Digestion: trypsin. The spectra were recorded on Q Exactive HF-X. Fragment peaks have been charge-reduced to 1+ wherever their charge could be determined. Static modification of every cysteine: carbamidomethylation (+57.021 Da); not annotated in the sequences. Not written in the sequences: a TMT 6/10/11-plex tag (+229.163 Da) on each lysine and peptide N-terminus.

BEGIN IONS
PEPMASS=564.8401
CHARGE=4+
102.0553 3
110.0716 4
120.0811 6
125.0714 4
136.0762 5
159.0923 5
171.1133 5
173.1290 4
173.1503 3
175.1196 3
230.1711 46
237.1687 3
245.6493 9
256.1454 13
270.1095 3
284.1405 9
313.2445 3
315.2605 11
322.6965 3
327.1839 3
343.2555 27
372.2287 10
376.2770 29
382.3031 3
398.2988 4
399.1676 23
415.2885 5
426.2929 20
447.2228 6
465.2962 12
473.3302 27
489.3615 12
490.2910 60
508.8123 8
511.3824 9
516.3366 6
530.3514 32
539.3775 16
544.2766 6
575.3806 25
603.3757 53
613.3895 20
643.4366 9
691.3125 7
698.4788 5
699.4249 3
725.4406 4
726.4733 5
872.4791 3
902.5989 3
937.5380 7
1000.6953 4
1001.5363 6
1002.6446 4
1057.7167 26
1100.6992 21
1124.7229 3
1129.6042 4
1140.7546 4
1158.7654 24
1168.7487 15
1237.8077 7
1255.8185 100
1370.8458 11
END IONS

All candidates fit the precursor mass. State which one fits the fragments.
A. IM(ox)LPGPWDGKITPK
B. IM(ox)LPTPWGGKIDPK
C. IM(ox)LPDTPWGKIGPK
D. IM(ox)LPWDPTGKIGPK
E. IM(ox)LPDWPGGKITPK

IM(ox)LPWDPTGKIGPK, option D. Counting the matched b and y ions gives 6 for A, 6 for B, 10 for C, 14 for D and 9 for E.

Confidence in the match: 99%
Identified fragments:
- 376.2770: y1
- 473.3302: y2
- 237.1687: y2²⁺
- 530.3514: y3
- 643.4366: y4
- 1000.6953: y5
- 1057.7167: y6
- 1158.7654: y7
- 1255.8185: y8
- 1370.8458: y9
- 343.2555: b1
- 490.2910: b2
- 603.3757: b3
- 1001.5363: b6
- 1140.7546: y7-H2O
- 1237.8077: y8-H2O
- 426.2929: b2-CH4SO
- 539.3775: b3-CH4SO
- 937.5380: b6-CH4SO
- 315.2605: a1
- 575.3806: a3
- 171.1133: int(IG)
- 256.1454: int(PW-CO)
- 284.1405: int(PW)
- 399.1676: int(PWD)
- 415.2885: int(GK)
- 516.3366: int(TGK)
- 613.3895: int(PTGK)
- 726.4733: int(PTGKI)
- 159.0923: Imm-W
- 230.1711: cleaved tag